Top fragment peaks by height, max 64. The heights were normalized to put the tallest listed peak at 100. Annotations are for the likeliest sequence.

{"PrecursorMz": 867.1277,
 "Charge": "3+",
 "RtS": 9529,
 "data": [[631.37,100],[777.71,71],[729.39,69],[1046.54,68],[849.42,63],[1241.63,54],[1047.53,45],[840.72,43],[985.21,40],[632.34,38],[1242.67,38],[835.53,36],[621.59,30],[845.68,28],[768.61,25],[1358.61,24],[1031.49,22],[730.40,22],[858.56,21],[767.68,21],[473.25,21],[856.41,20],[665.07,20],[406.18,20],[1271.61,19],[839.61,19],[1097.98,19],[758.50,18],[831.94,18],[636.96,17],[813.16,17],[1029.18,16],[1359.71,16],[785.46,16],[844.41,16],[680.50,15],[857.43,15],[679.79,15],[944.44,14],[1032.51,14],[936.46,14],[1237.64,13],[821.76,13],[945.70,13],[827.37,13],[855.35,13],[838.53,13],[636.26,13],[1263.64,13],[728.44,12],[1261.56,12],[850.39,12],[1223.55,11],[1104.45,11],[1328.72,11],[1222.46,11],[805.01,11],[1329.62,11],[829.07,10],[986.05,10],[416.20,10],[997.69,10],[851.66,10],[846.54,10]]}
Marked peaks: 406.18 = y4+, 632.34 = y6+ +LL, 729.39 = y7+ +P, 857.43 = y8+ +Q, 944.44 = y9+ +S, 1031.49 = y10+ +S, 1241.63 = y12+ +PL, 621.59 = y12++, 1328.72 = y13+ +S, 665.07 = y13++, 777.71 = y16++ +PGA, 985.21 = y20++, 631.37 = b4+, 856.41 = b7+ +PGA, 1046.54 = b8+ +W[Trp->Kynurenin], 1271.61 = b11+ +PGA, 1358.61 = b12+ +S, 679.79 = b12++, 728.44 = b5+ or b13++, 936.46 = y19++ or b17++, 730.40 = y7+ 13C, 1032.51 = y10+ 13C, 1047.53 = b8+ 13C, 1242.67 = y12+ 13C, 1329.62 = y13+ 13C, 1359.71 = b12+ 13C
Assignment: [TMT6plex]-SQSVPGAW[Trp->Kynurenin]PGASPLSSQPLLGSSR - 90%
Elemental formula: C110[13C]4H184N31[15N]O37 | Precursor error: +0.3 ppm | Share of listed intensity explained: 56% | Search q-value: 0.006 | Protein: Tensin-1 (Tns1, E9Q0S6) | Position in protein: 897-920 | Precursor neutral mass: 2598.361 Da

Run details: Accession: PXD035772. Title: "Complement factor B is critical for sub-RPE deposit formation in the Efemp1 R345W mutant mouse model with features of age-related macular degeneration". Taxon: Mus musculus. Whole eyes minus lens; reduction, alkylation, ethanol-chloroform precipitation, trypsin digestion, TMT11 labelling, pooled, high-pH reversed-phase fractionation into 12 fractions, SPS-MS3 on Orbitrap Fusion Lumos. Protein cleavage by trypsin. The instrument in this experiment was Orbitrap Fusion Lumos; ions were fragmented by CID. Fragments were measured at unit resolution, so match them within 0.5 m/z.